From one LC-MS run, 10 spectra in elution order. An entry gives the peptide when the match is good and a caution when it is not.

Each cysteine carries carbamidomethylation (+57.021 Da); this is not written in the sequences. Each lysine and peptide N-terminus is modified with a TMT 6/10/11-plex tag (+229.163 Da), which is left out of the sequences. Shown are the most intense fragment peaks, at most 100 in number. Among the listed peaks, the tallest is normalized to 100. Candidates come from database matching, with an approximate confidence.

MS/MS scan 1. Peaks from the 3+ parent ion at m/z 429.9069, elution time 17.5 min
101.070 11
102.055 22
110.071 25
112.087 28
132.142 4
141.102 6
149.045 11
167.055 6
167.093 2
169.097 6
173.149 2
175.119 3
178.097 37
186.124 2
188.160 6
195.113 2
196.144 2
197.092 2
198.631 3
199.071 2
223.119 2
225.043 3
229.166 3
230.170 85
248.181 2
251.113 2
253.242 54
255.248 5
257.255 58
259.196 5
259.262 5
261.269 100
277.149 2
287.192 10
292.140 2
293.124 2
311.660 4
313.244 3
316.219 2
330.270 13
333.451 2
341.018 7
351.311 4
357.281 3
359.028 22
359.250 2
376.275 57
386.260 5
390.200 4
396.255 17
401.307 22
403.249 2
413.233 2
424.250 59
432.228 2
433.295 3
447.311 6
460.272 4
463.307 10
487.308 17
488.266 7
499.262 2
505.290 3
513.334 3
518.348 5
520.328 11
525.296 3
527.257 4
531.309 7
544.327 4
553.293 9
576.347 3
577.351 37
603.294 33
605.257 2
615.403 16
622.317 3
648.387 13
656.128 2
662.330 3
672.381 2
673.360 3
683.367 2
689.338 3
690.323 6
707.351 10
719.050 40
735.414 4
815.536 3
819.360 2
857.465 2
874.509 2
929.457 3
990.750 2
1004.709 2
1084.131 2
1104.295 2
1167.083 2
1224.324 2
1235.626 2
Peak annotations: imm E = 102.055; imm H = 110.071; tag ion = 230.170; a1 = 259.196; b3^2+ = 277.149; b1 = 287.192; b4-18^2+ = 311.660; y1-17 = 359.250; y1 = 376.275; a2 = 396.255; b2 = 424.250; y2 = 463.307; y3 = 520.328; a3 = 525.296; b3 = 553.293; y4 = 577.351; b4-18 = 622.317; y5 = 648.387; y6 = 735.414
Best match: GHESAGGSK
Confidence: very strong

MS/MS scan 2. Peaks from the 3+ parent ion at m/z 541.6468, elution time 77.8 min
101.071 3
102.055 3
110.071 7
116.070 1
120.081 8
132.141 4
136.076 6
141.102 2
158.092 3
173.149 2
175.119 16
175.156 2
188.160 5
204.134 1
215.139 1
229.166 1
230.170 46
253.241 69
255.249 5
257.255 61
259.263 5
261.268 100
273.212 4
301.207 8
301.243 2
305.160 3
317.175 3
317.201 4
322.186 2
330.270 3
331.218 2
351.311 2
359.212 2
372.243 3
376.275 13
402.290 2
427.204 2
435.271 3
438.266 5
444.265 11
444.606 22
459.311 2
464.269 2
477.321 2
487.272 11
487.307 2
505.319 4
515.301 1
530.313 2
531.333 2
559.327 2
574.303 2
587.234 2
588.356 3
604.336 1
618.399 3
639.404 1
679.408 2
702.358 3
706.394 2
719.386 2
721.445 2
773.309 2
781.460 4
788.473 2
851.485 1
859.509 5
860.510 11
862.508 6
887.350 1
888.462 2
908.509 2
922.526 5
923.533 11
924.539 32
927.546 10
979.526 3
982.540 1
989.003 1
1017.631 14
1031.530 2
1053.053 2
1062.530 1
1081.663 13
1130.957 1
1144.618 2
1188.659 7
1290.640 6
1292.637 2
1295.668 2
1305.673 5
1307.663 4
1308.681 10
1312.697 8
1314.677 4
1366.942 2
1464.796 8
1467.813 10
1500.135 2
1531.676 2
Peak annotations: imm Q = 101.071; imm E = 102.055; imm F = 120.081; y1-17 = 158.092; y1 = 175.119; tag ion = 230.170; a1 = 273.212; b1 = 301.207; y2-17 = 305.160; y2 = 322.186; b2 = 372.243; y3 = 435.271; b3 = 487.272; b6^2+ = 530.313; b4 = 574.303; b5 = 702.358; b7 = 1188.659
Best match: AADSQKELFR
Confidence: strong

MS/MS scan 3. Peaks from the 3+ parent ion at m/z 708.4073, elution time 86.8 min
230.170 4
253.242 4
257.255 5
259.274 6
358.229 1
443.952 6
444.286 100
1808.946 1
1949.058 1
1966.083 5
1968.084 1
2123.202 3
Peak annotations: tag ion = 230.170; b1 = 358.229; parent = 2123.202
Best match: QLNSAQEFKNEK
Confidence: weak

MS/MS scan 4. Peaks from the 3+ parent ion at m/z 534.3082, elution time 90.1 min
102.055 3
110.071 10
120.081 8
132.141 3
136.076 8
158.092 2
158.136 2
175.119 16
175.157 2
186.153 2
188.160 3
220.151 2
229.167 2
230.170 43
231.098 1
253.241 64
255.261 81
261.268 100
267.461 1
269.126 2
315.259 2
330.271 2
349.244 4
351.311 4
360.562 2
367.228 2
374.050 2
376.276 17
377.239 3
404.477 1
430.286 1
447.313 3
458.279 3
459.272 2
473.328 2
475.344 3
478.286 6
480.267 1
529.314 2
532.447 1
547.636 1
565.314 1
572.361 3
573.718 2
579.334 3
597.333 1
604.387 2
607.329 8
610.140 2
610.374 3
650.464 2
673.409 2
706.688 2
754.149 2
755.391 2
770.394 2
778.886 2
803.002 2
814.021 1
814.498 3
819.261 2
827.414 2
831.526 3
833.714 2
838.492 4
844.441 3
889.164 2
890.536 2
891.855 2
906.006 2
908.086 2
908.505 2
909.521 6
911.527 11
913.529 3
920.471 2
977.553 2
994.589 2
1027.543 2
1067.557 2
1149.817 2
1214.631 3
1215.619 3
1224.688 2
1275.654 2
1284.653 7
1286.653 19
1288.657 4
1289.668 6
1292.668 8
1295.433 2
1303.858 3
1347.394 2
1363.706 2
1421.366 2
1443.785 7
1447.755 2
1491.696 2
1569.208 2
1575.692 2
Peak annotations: imm E = 102.055; imm F = 120.081; imm Y = 136.076; y1-17 = 158.092; y1 = 175.119; tag ion = 230.170; a1 = 349.244; b1 = 377.239; b2 = 478.286; a3 = 579.334; b3 = 607.329; b4 = 770.394; y5-17 = 814.498; b5 = 827.414; y5 = 831.526; y6 = 994.589; y8 = 1224.688
Best match: FTEYGKIER
Confidence: strong

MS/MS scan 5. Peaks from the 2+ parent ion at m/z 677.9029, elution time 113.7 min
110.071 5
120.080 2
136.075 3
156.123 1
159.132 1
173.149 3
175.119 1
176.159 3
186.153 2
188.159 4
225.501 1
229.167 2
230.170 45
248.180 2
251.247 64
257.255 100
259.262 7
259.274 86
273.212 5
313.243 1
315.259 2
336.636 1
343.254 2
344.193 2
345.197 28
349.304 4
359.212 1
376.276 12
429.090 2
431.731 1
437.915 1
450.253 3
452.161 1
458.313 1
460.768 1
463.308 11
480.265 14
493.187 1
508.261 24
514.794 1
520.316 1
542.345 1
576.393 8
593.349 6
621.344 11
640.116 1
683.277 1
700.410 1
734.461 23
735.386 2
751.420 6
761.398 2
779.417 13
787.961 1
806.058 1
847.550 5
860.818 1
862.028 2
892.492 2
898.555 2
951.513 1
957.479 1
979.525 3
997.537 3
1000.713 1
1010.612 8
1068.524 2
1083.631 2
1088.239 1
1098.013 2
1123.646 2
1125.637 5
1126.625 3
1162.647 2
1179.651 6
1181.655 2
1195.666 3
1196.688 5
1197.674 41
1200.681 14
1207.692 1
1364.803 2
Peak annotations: imm Y = 136.075; tag ion = 230.170; b1 = 345.197; y1 = 376.276; y2 = 463.308; a2 = 480.265; b2 = 508.261; y3 = 576.393; a3 = 593.349; b3 = 621.344; y5 = 734.461; a5 = 751.420; b5-18 = 761.398; b5 = 779.417; y6 = 847.550; b6 = 892.492; b7 = 979.525; y7 = 1010.612
Best match: DYIGTLSK
Confidence: very strong

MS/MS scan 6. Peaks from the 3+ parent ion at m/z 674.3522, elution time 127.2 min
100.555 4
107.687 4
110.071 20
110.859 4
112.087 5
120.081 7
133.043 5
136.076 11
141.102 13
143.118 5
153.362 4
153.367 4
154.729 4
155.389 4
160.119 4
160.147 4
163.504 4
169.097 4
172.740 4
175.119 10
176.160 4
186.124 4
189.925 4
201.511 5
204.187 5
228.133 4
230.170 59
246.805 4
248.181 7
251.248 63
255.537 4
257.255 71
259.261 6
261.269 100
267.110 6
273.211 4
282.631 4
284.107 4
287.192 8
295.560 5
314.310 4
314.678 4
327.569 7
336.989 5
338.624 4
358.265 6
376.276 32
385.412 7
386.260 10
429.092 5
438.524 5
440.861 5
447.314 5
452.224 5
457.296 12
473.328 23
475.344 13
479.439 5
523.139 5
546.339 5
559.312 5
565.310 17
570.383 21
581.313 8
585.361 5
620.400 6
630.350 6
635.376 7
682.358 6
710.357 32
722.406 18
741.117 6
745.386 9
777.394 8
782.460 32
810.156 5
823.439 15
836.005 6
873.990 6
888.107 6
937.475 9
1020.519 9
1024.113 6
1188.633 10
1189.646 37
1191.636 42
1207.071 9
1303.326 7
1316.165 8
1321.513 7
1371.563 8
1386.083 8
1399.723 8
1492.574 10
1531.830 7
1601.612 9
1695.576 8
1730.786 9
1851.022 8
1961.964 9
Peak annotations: imm F = 120.081; imm C(cam) = 133.043; imm Y = 136.076; tag ion = 230.170; y1-18 = 358.265; y1 = 376.276; y2 = 475.344; b3 = 581.313; y3 = 635.376; a4 = 682.358; b4 = 710.357; y4 = 722.406; b5 = 823.439; b6 = 937.475; b7-18 = 1020.519
Best match: TYSELNTNFSCVK
Confidence: strong

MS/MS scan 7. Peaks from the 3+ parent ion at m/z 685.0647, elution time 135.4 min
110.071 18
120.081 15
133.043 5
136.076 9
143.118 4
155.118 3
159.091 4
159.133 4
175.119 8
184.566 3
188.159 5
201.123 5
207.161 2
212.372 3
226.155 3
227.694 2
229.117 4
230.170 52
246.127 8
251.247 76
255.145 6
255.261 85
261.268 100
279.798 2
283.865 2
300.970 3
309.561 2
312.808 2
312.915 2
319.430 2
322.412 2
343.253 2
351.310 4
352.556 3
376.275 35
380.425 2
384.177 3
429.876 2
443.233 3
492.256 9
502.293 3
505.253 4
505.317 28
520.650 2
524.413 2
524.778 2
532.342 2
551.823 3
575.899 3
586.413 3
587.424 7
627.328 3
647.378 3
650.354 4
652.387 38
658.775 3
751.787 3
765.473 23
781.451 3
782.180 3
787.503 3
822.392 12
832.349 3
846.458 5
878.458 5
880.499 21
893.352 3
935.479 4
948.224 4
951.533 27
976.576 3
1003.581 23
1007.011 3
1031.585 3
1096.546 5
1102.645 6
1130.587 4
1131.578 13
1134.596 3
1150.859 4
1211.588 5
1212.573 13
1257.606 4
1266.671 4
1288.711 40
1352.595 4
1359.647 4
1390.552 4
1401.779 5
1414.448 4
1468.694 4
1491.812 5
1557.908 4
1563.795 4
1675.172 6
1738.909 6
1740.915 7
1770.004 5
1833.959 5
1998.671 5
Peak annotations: imm F = 120.081; tag ion = 230.170; y1 = 376.275; b5^2+ = 502.293; y2 = 505.317; b6^2+ = 551.823; b1 = 587.424; y3 = 652.387; y4 = 765.473; b3 = 787.503; y5 = 880.499; y6 = 951.533; b5 = 1003.581; b6 = 1102.645; y9 = 1266.671; b8 = 1288.711; b9 = 1401.779
Best match: KAESEVADLFEK
Confidence: very strong

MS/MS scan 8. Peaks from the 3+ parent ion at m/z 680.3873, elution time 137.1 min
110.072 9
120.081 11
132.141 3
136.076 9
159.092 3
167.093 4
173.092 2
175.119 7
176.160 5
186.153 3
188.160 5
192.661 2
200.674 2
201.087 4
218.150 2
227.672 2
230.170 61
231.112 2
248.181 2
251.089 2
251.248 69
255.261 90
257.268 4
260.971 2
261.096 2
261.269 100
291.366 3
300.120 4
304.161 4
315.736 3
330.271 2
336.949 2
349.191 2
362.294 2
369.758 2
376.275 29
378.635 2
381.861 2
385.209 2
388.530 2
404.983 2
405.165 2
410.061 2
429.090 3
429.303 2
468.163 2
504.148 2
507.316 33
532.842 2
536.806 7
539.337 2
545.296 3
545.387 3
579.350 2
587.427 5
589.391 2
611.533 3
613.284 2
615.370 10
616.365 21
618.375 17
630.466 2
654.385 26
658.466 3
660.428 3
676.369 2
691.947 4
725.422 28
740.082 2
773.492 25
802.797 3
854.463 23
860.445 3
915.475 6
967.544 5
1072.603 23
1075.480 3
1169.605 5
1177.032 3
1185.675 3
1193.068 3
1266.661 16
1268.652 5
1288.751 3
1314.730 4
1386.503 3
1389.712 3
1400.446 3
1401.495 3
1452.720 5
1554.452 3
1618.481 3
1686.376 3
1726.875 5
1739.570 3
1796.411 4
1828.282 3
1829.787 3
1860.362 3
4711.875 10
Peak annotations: imm F = 120.081; tag ion = 230.170; int(DPS) = 300.120; y1 = 376.275; y2 = 507.316; b6^2+ = 536.806; b1 = 587.427; int(PSDIEA) = 613.284; a2 = 630.466; y3 = 654.385; b2 = 658.466; y4 = 725.422; b3 = 773.492; y5 = 854.463; y6 = 967.544; b6 = 1072.603; y8 = 1169.605; y9 = 1266.661; b8 = 1314.730; y11 = 1452.720
Best match: KADPSDIEAFMK
Confidence: very strong

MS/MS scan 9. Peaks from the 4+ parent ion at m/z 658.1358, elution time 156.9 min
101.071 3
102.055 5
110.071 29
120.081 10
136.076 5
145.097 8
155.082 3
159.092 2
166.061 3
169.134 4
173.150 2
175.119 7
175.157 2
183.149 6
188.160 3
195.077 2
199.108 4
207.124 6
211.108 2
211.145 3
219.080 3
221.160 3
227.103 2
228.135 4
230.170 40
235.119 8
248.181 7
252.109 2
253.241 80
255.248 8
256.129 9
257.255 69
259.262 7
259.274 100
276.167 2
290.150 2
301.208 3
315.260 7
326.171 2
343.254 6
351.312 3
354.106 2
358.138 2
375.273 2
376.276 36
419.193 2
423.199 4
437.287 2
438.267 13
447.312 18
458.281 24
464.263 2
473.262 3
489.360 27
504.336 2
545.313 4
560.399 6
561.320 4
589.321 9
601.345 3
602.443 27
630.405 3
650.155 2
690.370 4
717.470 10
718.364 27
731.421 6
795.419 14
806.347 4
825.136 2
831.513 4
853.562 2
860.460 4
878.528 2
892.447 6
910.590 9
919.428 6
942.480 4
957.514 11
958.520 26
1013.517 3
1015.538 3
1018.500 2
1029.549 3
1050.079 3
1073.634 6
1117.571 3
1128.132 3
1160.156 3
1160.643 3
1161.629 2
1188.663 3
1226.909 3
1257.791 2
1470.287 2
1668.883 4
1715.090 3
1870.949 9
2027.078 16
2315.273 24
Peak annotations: imm E = 102.055; tag ion = 230.170; a1 = 315.260; b1 = 343.254; y1 = 376.276; b2 = 458.281; y2 = 489.360; b3 = 589.321; y3 = 602.443; a4 = 690.370; y4 = 717.470; b4 = 718.364; y5 = 831.513; y7 = 1073.634; y8 = 1188.663
Best match: IDMEPLKRDEINDLLK
Confidence: very strong

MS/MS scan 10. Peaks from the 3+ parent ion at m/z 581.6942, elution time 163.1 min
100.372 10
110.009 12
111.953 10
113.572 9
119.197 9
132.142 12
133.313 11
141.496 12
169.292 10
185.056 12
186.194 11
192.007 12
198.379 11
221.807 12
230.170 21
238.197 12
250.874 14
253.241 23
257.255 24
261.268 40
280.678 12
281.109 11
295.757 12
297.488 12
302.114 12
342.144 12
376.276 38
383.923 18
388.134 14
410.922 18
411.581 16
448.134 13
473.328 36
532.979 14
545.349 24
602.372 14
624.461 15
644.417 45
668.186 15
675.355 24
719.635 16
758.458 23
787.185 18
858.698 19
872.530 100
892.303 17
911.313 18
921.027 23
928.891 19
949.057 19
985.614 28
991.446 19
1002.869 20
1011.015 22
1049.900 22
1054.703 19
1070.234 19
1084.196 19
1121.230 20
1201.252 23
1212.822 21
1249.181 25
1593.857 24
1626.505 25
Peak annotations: tag ion = 230.170; y1 = 376.276; y2 = 473.328; b3 = 545.349; y3 = 602.372; b4 = 644.417; y5 = 758.458; b6 = 872.530; b7 = 985.614
Best match: TITVLDIGVEPK
Confidence: very strong

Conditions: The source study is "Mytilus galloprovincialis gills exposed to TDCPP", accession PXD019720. The sample was sourced from Mytilus galloprovincialis. The sample: run type: fraction series; material: gills; mixed conditions: control, solvent control (acetone) and TDCPP 10 µg/L at 7 and 28 days; extract: high pH reversed-phase peptide fraction; fraction: fraction 5. Peptides were produced with trypsin as the protease. The spectra were recorded on LTQ Orbitrap Elite.